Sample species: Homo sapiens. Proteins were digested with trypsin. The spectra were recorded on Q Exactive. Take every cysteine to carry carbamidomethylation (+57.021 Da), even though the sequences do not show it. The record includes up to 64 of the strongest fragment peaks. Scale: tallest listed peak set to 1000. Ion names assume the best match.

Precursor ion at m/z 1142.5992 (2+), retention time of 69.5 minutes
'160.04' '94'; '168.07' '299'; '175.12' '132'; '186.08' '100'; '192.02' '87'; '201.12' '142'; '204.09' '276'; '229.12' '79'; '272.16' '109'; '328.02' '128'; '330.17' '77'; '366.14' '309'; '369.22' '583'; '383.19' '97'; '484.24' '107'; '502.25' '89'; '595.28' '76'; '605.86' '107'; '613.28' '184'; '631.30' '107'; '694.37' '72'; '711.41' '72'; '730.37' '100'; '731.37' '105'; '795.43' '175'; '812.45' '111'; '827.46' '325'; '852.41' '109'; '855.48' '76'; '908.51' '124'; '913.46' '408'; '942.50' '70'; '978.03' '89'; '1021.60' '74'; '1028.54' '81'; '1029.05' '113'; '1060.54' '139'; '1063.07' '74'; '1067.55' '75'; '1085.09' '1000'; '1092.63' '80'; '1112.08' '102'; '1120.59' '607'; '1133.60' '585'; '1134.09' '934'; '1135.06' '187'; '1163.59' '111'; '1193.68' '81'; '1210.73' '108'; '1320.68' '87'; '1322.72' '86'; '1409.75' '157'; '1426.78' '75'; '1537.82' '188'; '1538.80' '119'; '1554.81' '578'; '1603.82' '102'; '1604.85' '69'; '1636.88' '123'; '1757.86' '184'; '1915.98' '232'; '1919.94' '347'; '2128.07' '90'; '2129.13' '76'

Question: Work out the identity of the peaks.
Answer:
| m/z | ion |
|---|---|
| 175.12 | y1 |
| 201.12 | a2 |
| 229.12 | b2 |
| 330.17 | b3 |
| 369.22 | y3 |
| 383.19 | b4-H2O |
| 484.24 | b5-H2O |
| 502.25 | b5 |
| 605.86 | y10++ |
| 613.28 | b6-H2O |
| 631.30 | b6 |
| 694.37 | y5-NH3 |
| 711.41 | y5 |
| 730.37 | b7 |
| 795.43 | y6-NH3 |
| 812.45 | y6 |
| 827.46 | y14++ |
| 908.51 | y7-NH3 |
| 942.50 | y16++ |
| 978.03 | y17++ |
| 1021.60 | y8-NH3 |
| 1028.54 | y18++ |
| 1029.05 | y18++ iso1 |
| 1085.09 | y19++ |
| 1092.63 | y9-NH3 |
| 1133.60 | precursor-H2O++ |
| 1134.09 | precursor-NH3++ |
| 1193.68 | y10-NH3 |
| 1210.73 | y10 |
| 1322.72 | y11-NH3 |
| 1409.75 | y12-NH3 |
| 1426.78 | y12 |
| 1537.82 | y13-NH3 |
| 1636.88 | y14-NH3 |
| 1915.98 | b17 |

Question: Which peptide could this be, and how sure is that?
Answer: DLTATEVQSETALLTWRPPR (99%)

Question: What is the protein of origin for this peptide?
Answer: Tenascin (TNC, P24821), residues 1892 to 1911.